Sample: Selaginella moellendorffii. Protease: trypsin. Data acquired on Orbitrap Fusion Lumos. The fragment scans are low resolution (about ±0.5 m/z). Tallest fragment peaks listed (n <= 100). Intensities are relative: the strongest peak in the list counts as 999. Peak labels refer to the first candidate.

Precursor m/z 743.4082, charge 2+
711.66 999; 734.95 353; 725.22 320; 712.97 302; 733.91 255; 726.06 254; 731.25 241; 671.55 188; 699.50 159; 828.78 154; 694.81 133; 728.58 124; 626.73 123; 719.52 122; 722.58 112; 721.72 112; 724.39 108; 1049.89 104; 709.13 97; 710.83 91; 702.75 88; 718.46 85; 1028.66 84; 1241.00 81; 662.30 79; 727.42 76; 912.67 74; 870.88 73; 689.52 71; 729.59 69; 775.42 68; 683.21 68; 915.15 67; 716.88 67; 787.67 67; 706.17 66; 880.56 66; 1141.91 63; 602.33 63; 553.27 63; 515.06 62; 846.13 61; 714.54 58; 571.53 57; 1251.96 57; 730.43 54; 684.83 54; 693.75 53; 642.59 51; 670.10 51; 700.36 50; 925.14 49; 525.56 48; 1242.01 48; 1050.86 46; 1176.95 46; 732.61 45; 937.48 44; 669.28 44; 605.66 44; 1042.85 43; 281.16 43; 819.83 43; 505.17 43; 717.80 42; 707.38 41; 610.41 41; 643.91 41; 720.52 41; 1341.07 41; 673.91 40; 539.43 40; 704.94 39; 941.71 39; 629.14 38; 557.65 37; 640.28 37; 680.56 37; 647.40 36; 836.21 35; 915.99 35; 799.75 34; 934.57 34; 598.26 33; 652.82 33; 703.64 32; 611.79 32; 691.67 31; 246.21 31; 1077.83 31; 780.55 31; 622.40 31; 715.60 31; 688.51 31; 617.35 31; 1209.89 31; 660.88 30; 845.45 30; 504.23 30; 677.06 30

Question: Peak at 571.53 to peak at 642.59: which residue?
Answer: Taking the difference yields 71.06, in agreement with alanine (A), residue mass 71.04.

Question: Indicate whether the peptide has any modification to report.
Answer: Yes, the peptide has oxidation on M2.

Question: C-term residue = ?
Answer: Lysine, written K.

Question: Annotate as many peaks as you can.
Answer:
- 246.21: y2
- 571.53: y5
- 626.73: y12^2
- 642.59: y6
- 671.55: b6-17
- 688.51: b6
- 699.50: y7
- 700.36: y7 M+1
- 912.67: y9
- 1028.66: b10
- 1049.89: y10
- 1050.86: y10 M+1
- 1241.00: b12
- 1242.01: b12 M+1
- 1251.96: y12

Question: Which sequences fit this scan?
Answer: SM[+15.9949]TTHNVGALLVVK, 99%

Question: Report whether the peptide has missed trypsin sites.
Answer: There are none.